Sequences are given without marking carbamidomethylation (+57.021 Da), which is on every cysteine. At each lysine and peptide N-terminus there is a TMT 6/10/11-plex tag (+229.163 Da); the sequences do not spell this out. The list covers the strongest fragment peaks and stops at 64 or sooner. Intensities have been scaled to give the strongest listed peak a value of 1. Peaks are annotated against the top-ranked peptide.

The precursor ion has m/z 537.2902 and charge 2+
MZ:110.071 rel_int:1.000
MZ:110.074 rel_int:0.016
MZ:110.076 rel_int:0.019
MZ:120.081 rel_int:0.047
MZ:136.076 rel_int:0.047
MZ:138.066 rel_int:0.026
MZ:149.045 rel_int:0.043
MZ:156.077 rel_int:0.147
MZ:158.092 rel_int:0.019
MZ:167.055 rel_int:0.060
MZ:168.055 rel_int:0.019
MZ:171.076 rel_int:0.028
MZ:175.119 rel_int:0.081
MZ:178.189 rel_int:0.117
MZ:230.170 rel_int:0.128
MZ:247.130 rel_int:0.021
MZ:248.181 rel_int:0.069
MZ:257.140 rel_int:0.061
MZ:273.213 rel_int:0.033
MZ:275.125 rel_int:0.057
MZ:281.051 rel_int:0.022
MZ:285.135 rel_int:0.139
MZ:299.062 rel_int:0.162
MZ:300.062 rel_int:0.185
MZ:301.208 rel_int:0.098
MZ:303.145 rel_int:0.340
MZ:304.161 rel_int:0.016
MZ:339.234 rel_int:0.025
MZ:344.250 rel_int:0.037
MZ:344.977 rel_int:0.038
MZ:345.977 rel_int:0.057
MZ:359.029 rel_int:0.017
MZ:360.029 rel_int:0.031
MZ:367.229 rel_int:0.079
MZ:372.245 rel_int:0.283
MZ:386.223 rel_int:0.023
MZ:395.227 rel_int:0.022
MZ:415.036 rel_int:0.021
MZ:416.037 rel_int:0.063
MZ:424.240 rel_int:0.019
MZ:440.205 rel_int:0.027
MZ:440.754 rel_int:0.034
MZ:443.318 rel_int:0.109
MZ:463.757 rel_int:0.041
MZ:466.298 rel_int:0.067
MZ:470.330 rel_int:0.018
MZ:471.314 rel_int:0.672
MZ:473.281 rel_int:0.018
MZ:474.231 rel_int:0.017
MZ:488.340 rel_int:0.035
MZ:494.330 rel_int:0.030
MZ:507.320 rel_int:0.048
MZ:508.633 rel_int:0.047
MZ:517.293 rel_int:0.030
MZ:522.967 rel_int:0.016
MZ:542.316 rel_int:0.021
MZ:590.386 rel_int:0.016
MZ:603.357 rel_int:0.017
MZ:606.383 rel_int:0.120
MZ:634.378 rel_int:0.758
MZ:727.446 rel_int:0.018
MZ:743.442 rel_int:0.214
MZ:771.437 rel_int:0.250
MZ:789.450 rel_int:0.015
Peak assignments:
110.071 imm. H
634.378 b4
471.314 b3
303.145 y2
372.245 b2
771.437 b5
743.442 a5
285.135 y2-H2O
230.170 whole tag
606.383 a4
443.318 a3
301.208 b1
275.125 int(HH)
120.081 imm. F
136.076 imm. Y
344.250 a2
273.213 a1
440.205 y3
386.223 b5^2
247.130 int(HH-CO)
Hits:
1) AAVYHHF (fairly confident, 85%)
Mods: only the fixed ones
Molecular formula: C49[13C]4H73N12[15N]O11
Precursor mass error: +0.1 ppm
Cleavages seen: 5 of 6
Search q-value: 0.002
Protein match: Complement C3 (C3, P01024)
Position in protein: 914-920
Cleavage: one end was not made by the enzyme
Order not shown by the fragments: H6-F7

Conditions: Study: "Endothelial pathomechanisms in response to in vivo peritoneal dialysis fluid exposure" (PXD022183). The sample derives from Homo sapiens. Peptides were generated by digestion with trypsin. Mass spectrometer: Q Exactive. Fragmentation method: HCD.